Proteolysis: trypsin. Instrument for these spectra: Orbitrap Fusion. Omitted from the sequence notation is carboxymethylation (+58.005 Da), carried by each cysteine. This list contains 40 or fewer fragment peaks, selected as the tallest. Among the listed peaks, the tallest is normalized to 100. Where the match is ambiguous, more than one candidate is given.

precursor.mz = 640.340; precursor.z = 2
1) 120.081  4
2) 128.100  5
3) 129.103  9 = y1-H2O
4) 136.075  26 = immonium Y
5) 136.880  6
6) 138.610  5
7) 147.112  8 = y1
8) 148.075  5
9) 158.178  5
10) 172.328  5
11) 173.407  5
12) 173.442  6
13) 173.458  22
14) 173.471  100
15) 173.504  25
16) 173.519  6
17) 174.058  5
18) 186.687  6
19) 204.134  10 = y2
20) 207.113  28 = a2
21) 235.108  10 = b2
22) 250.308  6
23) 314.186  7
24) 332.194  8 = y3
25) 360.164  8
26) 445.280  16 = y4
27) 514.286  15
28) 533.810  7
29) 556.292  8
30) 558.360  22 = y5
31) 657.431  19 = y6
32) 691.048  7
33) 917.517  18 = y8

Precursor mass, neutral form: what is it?
Neutral mass = 2 × (m/z − 1.00728) = 1278.665 Da.

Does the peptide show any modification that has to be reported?
No, none.

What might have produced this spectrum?
AYQCVVLLQGK
Chance of being right: 99%

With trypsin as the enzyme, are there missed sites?
None were missed.